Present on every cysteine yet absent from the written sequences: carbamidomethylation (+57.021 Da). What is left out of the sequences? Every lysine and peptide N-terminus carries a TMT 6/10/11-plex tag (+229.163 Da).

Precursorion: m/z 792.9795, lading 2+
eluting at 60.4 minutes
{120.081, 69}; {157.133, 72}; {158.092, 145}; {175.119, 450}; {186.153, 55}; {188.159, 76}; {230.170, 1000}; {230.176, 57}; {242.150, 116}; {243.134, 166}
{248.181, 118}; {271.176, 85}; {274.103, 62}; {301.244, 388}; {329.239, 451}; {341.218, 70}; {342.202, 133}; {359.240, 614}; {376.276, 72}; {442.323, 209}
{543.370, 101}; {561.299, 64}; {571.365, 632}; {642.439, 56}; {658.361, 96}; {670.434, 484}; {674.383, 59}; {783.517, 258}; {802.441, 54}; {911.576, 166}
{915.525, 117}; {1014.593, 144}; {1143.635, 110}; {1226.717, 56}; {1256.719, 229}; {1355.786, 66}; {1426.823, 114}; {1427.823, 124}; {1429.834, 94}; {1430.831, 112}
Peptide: VLEVLQLSDALR
Match probability: 0.99
Elemental formula: C68[13C]4H126N17[15N]O21
Monoisotopic mass: 1583.9449 Da
Share of listed intensity explained: 85%
Cleavages seen: 9 of 11
Measured neutral mass: 1583.944 Da
Identified fragments: 175.119 y(1)+, 359.240 y(3)+, 561.299 y(5)+, 674.383 y(6)+, 802.441 y(7)+, 915.525 y(8)+, 1014.593 y(9)+, 1143.635 y(10)+, 1256.719 y(11)+, 329.239 b(1)+, 442.323 b(2)+, 571.365 b(3)+, 670.434 b(4)+, 783.517 b(5)+, 911.576 b(6)+, 1226.717 b(9)+, 158.092 y(1)-NH3+, 271.176 y(2)-NH3+, 301.244 a(1)+, 543.370 a(3)+, 642.439 a(4)+, 242.150 internal-LQ, 243.134 internal-LE, 274.103 internal-SDA, 341.218 internal-VLQ, 342.202 internal-LEV, 230.170 cleaved tag

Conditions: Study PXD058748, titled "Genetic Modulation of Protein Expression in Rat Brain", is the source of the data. Species sampled: Rattus norvegicus. Experimental condition: material: whole brain. Protease for the digest: trypsin. MS/MS on Orbitrap Fusion, fragmentation by HCD.